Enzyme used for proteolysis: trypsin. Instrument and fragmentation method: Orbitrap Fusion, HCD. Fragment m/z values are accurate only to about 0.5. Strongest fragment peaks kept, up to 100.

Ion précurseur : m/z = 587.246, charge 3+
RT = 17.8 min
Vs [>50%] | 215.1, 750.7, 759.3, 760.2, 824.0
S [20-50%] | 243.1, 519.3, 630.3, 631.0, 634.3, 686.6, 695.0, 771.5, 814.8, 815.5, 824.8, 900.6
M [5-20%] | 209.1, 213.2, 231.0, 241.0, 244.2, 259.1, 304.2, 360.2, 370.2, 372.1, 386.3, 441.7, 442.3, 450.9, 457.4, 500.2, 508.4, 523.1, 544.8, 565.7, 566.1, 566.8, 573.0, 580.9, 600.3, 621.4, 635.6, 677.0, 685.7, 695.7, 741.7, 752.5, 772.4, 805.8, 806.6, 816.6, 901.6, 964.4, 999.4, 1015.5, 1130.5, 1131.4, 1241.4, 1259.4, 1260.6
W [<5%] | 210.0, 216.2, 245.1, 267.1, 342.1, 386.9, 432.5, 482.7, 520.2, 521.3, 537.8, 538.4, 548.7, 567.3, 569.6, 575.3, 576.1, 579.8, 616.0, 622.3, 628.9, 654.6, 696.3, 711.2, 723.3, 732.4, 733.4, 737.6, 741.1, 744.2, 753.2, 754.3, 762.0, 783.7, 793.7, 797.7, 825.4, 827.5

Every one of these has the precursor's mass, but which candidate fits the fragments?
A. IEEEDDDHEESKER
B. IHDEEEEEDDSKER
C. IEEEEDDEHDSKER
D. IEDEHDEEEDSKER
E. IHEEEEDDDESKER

The answer is IEEEEDDEHDSKER, option C. b and y ions with a match: 17 for A, 11 for B, 23 for C, 12 for D and 9 for E.

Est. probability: 0.99
Peak identities:
759.3 → y12++
824.0 → y13++
215.1 → a2+
243.1 → b2+
519.3 → y4+
900.6 → y7+
695.0 → y11++
771.5 → y6+
630.3 → b5+ or y10++
634.3 → y5+
508.4 → y8++
621.4 → b10++ or y10-H2O++
450.9 → y7++
1015.5 → y8+
1130.5 → y9+
566.1 → y9++
772.4 → y6+ isotope
1259.4 → y10+
1131.4 → y9+ isotope
1260.6 → y10+ isotope
304.2 → y2+
901.6 → y7+ isotope
1241.4 → b10+
520.2 → y4+ isotope